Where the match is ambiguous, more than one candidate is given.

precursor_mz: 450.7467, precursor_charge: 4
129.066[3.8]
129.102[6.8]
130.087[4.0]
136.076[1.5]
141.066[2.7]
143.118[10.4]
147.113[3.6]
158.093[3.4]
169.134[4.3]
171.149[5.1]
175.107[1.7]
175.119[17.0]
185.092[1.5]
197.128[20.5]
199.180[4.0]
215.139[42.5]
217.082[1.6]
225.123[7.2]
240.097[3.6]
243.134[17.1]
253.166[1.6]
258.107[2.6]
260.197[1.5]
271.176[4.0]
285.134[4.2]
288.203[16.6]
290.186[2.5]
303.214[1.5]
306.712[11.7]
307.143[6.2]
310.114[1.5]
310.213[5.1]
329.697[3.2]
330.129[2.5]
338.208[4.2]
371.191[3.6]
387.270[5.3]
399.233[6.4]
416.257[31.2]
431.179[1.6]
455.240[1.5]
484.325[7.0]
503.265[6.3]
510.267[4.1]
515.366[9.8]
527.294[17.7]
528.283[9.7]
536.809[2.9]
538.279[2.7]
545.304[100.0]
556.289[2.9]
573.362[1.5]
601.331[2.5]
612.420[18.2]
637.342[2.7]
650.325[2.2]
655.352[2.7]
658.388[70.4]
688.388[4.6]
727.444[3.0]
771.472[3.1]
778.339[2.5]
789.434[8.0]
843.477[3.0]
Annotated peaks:
  147.113 y1 +K
  303.214 y2 +R
  515.366 y4 +VI
  612.420 y5 +P
  306.712 y5^2+
  727.444 y6 +D
  455.240 b3 +(cam)-IFH
  556.289 b4 +T
  655.352 b5 +V
  129.102 y1-H2O
  130.087 y1-NH3
  538.279 b4-H2O
  637.342 b5-H2O
  143.118 a1
  290.186 a2
What it could be:
#1 (cam)-IFHTVTTTDDPVIRK 30%
#2 IFH(cam)TVTTTDDPVIRK 10%
The doubt is over which residue is modified.
Measured neutral mass: 1798.958 Da

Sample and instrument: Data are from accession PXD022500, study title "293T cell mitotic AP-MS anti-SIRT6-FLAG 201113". The sample was taken from Homo sapiens. Conditions of this sample: strain: HEK293T; material: cells; treatment: paclitaxel (mitotic arrest); time: mitosis; medium: DMEM with 10% fetal bovine serum; extract: anti-FLAG immunoprecipitation, in-gel digest. Proteins were cut into peptides with trypsin. Measured on Q Exactive HF (HCD).